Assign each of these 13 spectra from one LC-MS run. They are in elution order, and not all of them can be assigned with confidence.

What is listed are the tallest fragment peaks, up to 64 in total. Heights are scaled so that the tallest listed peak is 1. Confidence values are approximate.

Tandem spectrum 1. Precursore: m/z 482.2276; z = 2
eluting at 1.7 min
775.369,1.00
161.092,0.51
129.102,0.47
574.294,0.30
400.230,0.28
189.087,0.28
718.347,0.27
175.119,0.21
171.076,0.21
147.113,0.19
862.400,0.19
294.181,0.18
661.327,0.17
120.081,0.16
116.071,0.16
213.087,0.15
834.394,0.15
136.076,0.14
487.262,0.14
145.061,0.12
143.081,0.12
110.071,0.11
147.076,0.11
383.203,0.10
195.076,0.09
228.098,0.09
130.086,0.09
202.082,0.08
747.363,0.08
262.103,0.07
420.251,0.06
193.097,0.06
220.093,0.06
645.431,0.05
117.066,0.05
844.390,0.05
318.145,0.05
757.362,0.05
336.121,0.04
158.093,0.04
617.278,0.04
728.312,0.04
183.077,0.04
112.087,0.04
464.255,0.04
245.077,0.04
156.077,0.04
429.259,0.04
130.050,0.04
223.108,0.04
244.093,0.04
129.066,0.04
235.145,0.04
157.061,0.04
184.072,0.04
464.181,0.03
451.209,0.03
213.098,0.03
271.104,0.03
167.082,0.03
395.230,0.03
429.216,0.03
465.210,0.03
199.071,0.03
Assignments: y1 +R (175.119); y4 +PGA (400.230); y5 +S (487.262); y6 +S (574.294); y7 +S (661.327); y8 +G (718.347); y9 +G (775.369); y10 +S (862.400); b2 +TS (189.087); y1-NH3 (158.093); y4-NH3 (383.203); y9-H2O (757.362); y10-H2O (844.390); b2-H2O (171.076); b3-H2O (228.098); a2 (161.092); SG-CO internal (117.066); GA internal (129.066); SG internal (145.061); SGG-H2O internal (184.072); SGG internal (202.082); SSS-H2O internal (244.093); SSS internal (262.103); imm R-NH3 (112.087)
Best candidate: TSGGSSSPGAR
Certainty: confident
Elemental formula: C36H62N14O17
Bond coverage: 8 of 10
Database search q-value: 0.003
Precursor neutral mass: 962.441 Da

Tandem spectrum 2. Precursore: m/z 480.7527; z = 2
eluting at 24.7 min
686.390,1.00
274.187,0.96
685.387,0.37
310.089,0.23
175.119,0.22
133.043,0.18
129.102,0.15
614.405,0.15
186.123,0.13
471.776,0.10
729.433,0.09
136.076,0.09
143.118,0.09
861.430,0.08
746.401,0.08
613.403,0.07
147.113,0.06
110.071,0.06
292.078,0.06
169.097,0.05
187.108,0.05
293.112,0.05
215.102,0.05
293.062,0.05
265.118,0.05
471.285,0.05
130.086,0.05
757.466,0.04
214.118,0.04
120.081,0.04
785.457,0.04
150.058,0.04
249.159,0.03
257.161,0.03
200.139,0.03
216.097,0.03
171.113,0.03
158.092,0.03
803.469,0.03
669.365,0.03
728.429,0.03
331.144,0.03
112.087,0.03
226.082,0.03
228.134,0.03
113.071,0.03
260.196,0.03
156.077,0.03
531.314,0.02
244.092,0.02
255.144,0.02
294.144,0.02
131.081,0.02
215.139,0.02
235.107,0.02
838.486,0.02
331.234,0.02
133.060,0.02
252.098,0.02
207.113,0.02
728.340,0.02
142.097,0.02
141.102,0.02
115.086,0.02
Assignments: y1 +K (147.113); y2 +L (260.196); y3 +A (331.234); y5 +EA (531.314); y7 +SQ (746.401); y8 +D (861.430); b2 +VD (215.102); y1-H2O (129.102); y1-NH3 (130.086); a2 (187.108)
Best candidate: VDSQEAALK
Certainty: probable
Elemental formula: C40H69N11O16
Bond coverage: 6 of 8
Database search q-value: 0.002
Precursor neutral mass: 959.491 Da

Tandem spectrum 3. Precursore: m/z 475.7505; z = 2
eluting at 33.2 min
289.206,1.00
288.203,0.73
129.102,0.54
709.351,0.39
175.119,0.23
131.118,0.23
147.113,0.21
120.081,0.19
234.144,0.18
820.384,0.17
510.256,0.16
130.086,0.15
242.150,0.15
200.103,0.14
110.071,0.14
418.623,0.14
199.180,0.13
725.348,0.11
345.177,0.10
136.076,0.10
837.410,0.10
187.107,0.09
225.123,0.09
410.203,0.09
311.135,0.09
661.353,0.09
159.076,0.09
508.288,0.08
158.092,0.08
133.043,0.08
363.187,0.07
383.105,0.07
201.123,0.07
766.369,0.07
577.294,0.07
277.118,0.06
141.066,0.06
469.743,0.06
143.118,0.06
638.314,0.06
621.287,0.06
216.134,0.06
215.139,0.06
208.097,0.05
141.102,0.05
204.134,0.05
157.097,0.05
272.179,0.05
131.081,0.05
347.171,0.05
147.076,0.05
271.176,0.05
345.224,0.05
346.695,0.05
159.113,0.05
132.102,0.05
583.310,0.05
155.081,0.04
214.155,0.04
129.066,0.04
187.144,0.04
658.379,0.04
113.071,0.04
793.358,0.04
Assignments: y1 +K (147.113); y2 +S (234.144); y3 +E (363.187); y4 +F (510.256); y5 +Q (638.314); y6 +A (709.351); y7 +Q (837.410); b2 +IQ (242.150); y1-H2O (129.102); y1-NH3 (130.086); y2-H2O (216.134); y3-H2O (345.177); y5-NH3 (621.287); y7-NH3 (820.384); y7-H2O++ (410.203); b2-NH3 (225.123); a2 (214.155); AQF internal (347.171); imm F (120.081)
Best candidate: IQAQFESK
Certainty: confident
Elemental formula: C42H67N11O14
Bond coverage: 7 of 7
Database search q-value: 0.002
Precursor neutral mass: 949.486 Da

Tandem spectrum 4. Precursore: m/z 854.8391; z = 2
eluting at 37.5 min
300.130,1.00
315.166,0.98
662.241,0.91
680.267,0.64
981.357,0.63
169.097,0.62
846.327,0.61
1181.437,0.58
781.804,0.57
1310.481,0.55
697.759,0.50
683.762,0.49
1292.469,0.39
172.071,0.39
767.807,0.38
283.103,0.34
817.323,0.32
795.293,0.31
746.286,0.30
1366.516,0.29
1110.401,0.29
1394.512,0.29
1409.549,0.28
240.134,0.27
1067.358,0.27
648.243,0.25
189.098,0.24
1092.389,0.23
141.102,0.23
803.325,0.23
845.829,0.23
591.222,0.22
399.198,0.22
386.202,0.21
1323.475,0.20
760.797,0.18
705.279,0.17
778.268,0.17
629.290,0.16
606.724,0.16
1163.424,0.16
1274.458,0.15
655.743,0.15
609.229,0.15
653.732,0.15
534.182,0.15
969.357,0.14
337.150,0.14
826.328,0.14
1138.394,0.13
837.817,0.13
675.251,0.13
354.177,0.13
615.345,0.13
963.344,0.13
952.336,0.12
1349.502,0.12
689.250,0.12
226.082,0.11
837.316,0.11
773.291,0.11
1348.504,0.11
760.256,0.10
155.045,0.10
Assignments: y4 (315.166); y5 +A (386.202); y9 (795.293); y11 +GE (981.357); y12 +E (1110.401); y13 +A (1181.437); y14 +E (1310.481); y15 +V (1409.549); b2 +GN (172.071); b3 +Q (300.130); b4 +V (399.198); b10 (1067.358); b11 +A (1138.394); b13 +GQ (1323.475); b14 +A (1394.512); y9-NH3 (778.268); y11-H2O (963.344); y12-H2O (1092.389); y13-H2O (1163.424); y14-H2O (1292.469); b2-NH3 (155.045); b3-NH3 (283.103); a14 (1366.516); precursor-H2O++ (845.829); precursor-NH3++ (846.327); AP-CO internal (141.102); AP internal (169.097); APA internal (240.134); GQAP internal (354.177)
Best candidate: GNQVEAEGEDAGQAPAAG and a calcium ion in place of two protons (+37.947 Da), position not fixed by the fragments
Certainty: probable
Precursor neutral mass: 1707.664 Da

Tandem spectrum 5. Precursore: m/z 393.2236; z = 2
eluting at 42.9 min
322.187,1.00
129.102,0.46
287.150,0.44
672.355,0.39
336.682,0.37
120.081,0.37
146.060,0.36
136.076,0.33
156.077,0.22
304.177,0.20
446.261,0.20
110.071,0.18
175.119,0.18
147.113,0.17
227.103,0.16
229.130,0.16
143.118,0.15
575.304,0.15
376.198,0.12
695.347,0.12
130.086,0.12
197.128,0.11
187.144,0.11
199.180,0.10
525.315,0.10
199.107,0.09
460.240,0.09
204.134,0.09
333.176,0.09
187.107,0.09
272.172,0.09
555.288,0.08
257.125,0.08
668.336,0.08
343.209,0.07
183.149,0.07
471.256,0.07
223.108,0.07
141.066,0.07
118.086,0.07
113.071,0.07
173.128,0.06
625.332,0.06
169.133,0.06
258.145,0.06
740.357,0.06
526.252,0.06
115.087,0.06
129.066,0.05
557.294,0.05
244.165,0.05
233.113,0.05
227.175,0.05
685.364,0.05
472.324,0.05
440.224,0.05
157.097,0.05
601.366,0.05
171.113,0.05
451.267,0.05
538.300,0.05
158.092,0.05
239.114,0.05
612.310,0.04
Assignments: y1 +K (147.113); y3 +GE (333.176); y4 +L (446.261); y5 +E (575.304); y6 +P (672.355); y6++ (336.682); y1-H2O (129.102); y1-NH3 (130.086); y2-H2O (258.145); y5-H2O (557.294); a2 (183.149)
Best candidate: IPELGEK
Certainty: confident
Elemental formula: C35H60N8O12
Bond coverage: 5 of 6
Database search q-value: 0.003
Precursor neutral mass: 784.433 Da

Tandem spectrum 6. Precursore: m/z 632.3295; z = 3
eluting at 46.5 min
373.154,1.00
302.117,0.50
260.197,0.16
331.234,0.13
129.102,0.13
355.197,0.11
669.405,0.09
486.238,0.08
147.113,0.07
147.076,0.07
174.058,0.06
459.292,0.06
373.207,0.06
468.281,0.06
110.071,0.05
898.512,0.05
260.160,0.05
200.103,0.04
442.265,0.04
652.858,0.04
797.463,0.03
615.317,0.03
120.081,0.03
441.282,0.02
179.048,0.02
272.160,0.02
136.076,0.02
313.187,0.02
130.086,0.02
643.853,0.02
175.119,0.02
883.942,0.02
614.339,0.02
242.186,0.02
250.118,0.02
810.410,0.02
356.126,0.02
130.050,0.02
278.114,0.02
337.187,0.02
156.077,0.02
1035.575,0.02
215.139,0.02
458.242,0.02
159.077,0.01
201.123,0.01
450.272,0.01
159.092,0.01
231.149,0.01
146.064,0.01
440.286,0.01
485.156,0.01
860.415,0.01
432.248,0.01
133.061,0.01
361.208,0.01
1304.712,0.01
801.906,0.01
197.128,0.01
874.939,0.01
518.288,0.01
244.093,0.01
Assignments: y1 +R (175.119); y6 (669.405); y7 +Q (797.463); y8 +T (898.512); y9 +H (1035.575); y9++ (518.288); y12 +PAT (1304.712); y12++ (652.858); y15++ +EGE (810.410); y16++ +F (883.942); b8 (860.415); y12-H2O++ (643.853); y16-H2O++ (874.939); imm H (110.071); imm F (120.081)
Best candidate: KFEGEPATHTQPGVQLR
Certainty: probable
Elemental formula: C83H131N25O26
Bond coverage: 8 of 16
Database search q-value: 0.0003
Precursor neutral mass: 1893.967 Da

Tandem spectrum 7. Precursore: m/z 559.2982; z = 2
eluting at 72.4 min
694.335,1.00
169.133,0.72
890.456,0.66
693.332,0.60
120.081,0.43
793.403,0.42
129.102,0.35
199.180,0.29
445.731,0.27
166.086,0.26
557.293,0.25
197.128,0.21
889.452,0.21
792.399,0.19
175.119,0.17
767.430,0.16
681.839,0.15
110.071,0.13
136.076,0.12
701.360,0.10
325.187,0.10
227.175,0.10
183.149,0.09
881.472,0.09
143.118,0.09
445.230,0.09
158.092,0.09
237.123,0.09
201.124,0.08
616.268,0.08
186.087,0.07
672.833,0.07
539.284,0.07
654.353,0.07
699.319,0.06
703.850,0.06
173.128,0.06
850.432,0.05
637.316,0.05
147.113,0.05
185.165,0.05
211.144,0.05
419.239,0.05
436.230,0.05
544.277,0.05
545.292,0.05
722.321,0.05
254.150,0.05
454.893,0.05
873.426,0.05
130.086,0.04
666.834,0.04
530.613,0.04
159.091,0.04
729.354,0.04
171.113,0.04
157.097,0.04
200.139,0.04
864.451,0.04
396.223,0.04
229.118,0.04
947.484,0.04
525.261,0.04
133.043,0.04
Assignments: y1 +F (166.086); y2 +A (237.123); b2 +KA (200.139); b5 +VEE (557.293); b7 +PL (767.430); b8 +N (881.472); y5-NH3 (544.277); b5-H2O (539.284); b6-NH3 (637.316); b8-NH3 (864.451); imm F (120.081)
Best candidate: KAVEEPLNAF
Certainty: probable
Elemental formula: C51H80N12O16
Bond coverage: 5 of 9
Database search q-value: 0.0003
Precursor neutral mass: 1116.582 Da

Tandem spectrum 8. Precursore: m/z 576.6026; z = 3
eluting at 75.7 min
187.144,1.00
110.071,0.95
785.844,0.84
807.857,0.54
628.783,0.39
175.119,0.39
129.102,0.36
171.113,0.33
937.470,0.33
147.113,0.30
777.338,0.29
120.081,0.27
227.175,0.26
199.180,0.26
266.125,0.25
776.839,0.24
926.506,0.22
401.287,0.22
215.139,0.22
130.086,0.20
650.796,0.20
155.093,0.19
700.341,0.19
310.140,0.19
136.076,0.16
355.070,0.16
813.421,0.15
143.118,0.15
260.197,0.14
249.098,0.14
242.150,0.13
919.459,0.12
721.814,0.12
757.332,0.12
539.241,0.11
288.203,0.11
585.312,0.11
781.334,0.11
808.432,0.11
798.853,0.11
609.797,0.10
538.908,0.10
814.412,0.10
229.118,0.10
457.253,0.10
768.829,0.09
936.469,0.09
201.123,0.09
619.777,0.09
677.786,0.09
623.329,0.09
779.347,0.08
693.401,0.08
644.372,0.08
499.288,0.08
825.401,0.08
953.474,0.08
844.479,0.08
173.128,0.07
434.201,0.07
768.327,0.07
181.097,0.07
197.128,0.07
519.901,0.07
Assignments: y1 +R (175.119); y2 +L (288.203); y3 +I (401.287); y5 +QD (644.372); y10++ (650.796); y13++ +AAD (779.347); y13+++ (519.901); y14++ +G (807.857); y14+++ (538.908); b2 +IG (171.113); b3 +A (242.150); y4-NH3 (499.288); y14-H2O++ (798.853); a2 (143.118); imm Y (136.076); y14+++ isotope (539.241)
Best candidate: IGAADYQPTEQDILR and a calcium ion in place of two protons (+37.947 Da), position not fixed by the fragments
Certainty: probable
Precursor neutral mass: 1726.786 Da

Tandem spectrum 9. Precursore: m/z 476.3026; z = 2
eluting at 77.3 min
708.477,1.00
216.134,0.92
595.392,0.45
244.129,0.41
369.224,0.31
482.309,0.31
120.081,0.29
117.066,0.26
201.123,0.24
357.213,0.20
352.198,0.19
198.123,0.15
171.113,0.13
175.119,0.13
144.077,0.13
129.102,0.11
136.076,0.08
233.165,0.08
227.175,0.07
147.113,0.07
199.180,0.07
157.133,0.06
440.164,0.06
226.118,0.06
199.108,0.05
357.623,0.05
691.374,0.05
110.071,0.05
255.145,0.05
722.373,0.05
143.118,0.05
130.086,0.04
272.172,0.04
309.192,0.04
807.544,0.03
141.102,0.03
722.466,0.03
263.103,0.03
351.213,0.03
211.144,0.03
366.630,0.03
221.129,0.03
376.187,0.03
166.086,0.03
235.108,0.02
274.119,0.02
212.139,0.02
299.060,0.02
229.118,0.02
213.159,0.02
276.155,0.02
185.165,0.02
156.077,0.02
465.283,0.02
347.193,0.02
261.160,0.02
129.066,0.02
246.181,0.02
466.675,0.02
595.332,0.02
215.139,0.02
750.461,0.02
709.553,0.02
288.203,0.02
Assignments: y1 +R (175.119); y2 +P (272.172); y3 +P (369.224); y4 +L (482.309); y5 +I (595.392); y6 +L (708.477); y7 +V (807.544); b2 +[Carbamidomethyl]-SV (244.129); b3 +L (357.213); y2-NH3 (255.145); y3-H2O (351.213); y3-NH3 (352.198); y4-NH3 (465.283); b2-H2O (226.118); a1 (117.066); a2 (216.134); VL-CO internal (185.165); LI-CO internal (199.180); LP internal (211.144); VL internal (213.159); LI internal (227.175)
Best candidate: [Carbamidomethyl]-SVLILPPR
Certainty: probable
Elemental formula: C44H78N12O11
Bond coverage: 7 of 7
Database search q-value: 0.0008
Precursor neutral mass: 950.591 Da

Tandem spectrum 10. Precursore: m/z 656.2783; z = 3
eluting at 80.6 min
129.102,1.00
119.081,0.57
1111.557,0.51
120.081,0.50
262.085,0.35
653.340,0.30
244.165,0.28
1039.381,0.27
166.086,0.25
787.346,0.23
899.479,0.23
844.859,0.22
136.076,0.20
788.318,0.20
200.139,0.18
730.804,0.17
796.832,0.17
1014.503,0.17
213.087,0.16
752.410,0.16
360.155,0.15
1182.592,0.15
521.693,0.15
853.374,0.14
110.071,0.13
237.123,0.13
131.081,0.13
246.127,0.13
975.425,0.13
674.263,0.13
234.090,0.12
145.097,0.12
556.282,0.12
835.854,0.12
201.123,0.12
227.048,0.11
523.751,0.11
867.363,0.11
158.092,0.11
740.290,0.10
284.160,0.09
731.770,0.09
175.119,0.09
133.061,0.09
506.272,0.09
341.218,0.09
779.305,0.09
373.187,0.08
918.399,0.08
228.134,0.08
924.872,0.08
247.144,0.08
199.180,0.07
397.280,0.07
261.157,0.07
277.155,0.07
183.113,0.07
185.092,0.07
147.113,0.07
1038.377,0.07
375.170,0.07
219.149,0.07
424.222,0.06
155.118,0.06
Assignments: y1 +N (133.061); y2 +K (261.157); y2++ (131.081); y3 +Y (424.222); y12++ (740.290); y13++ +L (796.832); y14++ +L (853.374); b2 +TC[Carbamidomethyl] (262.085); b3 +L (375.170); y11-H2O++ (674.263); y12-NH3++ (731.770); y13-NH3++ (788.318); y14-NH3++ (844.859); y15-NH3++ (924.872); a2 (234.090); LLN internal (341.218); PFQ internal (373.187); imm F (120.081); imm Y (136.076)
Best candidate: TC[Carbamidomethyl]LLNETGDEPFQYKN and a calcium ion in place of two protons (+37.947 Da), position not fixed by the fragments
Certainty: unlikely
Precursor neutral mass: 1965.813 Da

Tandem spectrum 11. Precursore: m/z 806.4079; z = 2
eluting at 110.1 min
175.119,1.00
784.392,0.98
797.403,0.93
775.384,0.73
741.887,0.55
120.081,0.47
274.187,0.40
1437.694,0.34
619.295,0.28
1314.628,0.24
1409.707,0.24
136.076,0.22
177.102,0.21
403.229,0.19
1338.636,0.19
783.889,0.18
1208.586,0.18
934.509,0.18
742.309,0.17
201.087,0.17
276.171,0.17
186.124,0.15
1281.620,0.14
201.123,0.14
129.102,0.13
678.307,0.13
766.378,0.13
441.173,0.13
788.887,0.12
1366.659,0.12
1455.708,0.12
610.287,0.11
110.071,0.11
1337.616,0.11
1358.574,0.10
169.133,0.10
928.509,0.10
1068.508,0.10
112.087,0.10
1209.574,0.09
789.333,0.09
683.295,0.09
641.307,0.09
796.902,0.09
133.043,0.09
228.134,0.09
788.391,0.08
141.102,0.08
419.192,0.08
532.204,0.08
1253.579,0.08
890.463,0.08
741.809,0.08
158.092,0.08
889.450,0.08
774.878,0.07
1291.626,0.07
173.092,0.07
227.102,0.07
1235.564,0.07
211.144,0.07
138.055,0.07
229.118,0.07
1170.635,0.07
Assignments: none
Best candidate: unknown
Precursor neutral mass: 1610.801 Da

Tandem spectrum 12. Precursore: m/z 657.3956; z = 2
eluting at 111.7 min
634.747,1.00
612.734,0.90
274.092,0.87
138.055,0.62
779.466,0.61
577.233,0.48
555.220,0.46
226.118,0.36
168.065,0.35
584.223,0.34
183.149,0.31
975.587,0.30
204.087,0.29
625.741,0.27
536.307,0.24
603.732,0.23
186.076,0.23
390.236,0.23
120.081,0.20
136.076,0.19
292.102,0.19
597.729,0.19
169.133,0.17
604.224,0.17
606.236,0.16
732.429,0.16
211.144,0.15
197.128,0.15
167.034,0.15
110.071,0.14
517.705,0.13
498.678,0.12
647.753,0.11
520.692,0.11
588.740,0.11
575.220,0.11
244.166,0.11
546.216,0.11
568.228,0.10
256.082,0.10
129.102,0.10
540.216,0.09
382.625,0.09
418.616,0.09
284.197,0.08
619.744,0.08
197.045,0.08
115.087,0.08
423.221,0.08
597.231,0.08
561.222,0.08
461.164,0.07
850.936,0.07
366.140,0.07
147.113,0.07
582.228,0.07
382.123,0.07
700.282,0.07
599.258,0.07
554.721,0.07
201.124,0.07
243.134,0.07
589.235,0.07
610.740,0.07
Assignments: y1 +K (147.113); y2 +P (244.166); y7 (779.466); y7++ (390.236); y9 +PV (975.587); b3 +GAP (226.118); y1-H2O (129.102)
Best candidate: GAPLPVPPDLLPK
Certainty: likely
Precursor neutral mass: 1312.777 Da

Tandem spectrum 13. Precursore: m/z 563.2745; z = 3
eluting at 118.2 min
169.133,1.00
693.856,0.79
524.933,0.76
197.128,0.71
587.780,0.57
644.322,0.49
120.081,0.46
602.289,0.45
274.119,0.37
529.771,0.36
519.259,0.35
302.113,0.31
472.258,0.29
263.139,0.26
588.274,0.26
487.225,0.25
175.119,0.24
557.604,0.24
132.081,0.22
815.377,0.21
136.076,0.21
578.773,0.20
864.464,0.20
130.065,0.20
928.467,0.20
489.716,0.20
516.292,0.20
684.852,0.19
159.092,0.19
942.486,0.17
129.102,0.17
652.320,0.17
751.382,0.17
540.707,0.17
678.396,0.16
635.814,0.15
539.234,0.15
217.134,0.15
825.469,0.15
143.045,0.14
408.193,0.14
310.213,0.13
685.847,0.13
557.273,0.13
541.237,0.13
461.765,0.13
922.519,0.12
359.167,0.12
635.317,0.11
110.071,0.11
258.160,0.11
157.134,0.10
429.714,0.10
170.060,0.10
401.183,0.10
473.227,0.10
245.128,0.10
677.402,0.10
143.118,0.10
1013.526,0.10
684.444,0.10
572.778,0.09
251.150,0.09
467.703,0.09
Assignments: none
Best candidate: no peptide assigned
Precursor neutral mass: 1686.802 Da

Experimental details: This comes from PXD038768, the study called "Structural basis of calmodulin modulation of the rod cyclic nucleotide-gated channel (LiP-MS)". The origin of the sample is Bos taurus. Recorded for this sample: material: rod outer segment membranes. The digest was prepared with trypsin. Fragmentation was carried out by HCD, with Orbitrap Exploris 480 as the instrument.